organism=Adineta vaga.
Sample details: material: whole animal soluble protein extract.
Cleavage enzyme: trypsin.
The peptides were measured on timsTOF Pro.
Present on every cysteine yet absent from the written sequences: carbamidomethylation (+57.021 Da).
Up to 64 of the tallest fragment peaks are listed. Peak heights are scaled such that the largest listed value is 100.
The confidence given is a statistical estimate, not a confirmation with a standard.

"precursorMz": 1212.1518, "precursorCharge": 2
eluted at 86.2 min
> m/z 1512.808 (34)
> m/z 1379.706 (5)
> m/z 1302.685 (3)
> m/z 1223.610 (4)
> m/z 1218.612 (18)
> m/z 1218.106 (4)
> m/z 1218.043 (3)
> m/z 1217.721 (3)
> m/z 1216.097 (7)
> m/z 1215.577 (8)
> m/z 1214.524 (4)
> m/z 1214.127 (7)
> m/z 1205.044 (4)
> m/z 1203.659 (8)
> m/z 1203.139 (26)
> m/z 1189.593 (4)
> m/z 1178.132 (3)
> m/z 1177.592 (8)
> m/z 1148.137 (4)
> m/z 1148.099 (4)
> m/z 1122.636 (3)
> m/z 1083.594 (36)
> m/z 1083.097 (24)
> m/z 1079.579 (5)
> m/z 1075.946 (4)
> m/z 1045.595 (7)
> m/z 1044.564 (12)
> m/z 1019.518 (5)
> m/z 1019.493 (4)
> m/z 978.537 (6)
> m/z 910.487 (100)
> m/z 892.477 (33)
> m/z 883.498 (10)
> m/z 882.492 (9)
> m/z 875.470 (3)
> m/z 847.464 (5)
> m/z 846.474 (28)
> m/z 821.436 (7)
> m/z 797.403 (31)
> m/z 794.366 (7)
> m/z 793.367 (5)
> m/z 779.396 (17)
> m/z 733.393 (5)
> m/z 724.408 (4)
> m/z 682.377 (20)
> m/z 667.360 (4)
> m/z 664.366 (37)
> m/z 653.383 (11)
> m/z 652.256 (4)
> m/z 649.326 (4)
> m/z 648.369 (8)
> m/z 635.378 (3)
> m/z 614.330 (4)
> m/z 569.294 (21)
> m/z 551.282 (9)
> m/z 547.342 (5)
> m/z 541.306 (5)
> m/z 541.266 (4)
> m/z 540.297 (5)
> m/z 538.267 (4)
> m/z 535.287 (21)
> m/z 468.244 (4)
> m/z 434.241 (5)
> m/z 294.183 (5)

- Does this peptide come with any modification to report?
  No, none.

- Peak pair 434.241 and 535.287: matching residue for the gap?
  A residue mass of 101.048, that of threonine (T), matches the observed gap of 101.046.

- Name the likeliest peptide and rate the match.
  1. AGEPLTIDLPIDGSPTPTITWTK (prob. 0.90)

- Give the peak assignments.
  434.241 (y3) | 468.244 (b5) | 535.287 (y4) | 551.282 (b6-H2O) | 569.294 (b6) | 648.369 (y5) | 653.383 (internal PLTIDL) | 664.366 (b7-H2O) | 682.377 (b7) | 779.396 (b8-H2O) | 797.403 (b8) | 846.474 (y7) | 882.492 (a9) | 883.498 (a9+i) | 892.477 (b9-H2O) | 910.487 (b9) | 1044.564 (y9) | 1083.594 (y20²⁺) | 1148.099 (y21²⁺) | 1203.139 (precursor-H2O²⁺) | 1379.706 (b14)

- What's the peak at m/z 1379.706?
  The ion at m/z 1379.706 is b14, corresponding to the first 14 residues (AGEPLTIDLPIDGS), charge 1+.

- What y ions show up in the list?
  y3, y4, y5, y7, y9, y20 and y21.

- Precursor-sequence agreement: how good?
  The expected m/z is 1212.1389, making the error +10.7 ppm.